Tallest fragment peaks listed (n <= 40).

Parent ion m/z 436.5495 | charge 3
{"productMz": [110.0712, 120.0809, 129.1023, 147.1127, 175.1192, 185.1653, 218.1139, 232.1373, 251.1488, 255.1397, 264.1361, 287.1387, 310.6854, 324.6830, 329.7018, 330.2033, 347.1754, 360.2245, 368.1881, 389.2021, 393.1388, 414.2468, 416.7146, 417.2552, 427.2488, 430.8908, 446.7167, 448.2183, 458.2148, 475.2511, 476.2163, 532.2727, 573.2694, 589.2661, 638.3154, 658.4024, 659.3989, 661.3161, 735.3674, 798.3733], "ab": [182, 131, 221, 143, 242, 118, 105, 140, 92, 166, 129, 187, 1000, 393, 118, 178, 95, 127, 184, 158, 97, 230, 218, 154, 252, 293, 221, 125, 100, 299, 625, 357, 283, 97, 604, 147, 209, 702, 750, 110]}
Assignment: M(ox)KAEPPYDNVK (confidence 99%)
Formula: C57H90N14O19S
Calculated mass: 1306.6227 Da
Bond coverage: 7 of 10
Precursor neutral mass: 1306.627 Da
Peptide ends: one end was not made by the enzyme
Order not shown by the fragments: M1-A3, N9-V10
Peaks accounted for: 129.1023 is y1-H2O | 147.1127 is y1 | 287.1387 is b5²⁺ | 347.1754 is b3 | 360.2245 is y3 | 368.1881 is y6²⁺ | 393.1388 is internal-YDN | 416.7146 is y7²⁺ | 475.2511 is y4 | 476.2163 is b4 | 573.2694 is b5 | 589.2661 is internal-PYDNV | 638.3154 is y5 | 735.3674 is y6

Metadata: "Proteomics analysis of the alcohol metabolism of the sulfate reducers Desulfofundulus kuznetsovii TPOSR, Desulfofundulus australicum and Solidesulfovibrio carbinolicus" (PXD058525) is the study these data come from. Recorded for this sample: organism: Desulfofundulus kuznetsovii; strain: TPOSR; material: cells; genotype: wild type; treatment: electron donor: lactate (control); dose: 20 mM; time: mid-exponential phase; setting: 55 °C. Digestion was done with trypsin. Data were collected with HCD fragmentation on Orbitrap Exploris 480.